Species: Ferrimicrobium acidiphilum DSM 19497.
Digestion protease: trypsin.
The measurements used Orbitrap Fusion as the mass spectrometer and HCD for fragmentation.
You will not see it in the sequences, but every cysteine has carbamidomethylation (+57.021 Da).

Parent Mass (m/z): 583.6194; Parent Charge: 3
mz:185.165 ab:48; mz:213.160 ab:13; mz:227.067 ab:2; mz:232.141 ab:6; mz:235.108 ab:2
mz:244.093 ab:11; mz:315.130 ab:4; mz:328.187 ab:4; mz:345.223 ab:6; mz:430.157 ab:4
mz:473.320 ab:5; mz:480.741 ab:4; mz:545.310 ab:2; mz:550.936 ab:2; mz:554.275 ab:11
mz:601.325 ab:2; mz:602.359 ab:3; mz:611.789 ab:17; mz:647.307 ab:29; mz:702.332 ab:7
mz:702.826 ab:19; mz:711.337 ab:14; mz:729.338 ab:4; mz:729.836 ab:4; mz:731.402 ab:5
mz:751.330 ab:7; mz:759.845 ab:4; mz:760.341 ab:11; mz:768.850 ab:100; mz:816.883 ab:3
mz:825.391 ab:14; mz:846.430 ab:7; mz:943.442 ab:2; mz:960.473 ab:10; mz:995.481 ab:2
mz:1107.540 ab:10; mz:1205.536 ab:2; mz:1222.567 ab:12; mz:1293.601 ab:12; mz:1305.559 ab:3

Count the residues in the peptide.
It has 15 residues.

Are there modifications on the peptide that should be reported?
No modifications to list.

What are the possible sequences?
{"VIDQADFNDEEKLGR": 0.99}

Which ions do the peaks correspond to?
768.850 y13++, 185.165 a2+, 647.307 y11++, 611.789 y10++, 711.337 y12++, 825.391 y14++, 213.160 b2+, 1293.601 y11+, 1222.567 y10+, 760.341 y13-NH3++, 244.093 internal DQ, 554.275 y9++, 960.473 y8+, 1107.540 y9+, 702.332 y12-H2O++, 846.430 y7+, 232.141 y2+, 345.223 y3+, 473.320 y4+, 731.402 y6+, 430.157 internal DQAD, 759.845 y13-H2O++, 328.187 b3+, 315.130 internal DQA, 480.741 y8++, 602.359 y5+, 816.883 y14-NH3++, 943.442 y8-NH3+, 1205.536 y10-NH3+

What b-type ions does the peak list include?
b2 and b3.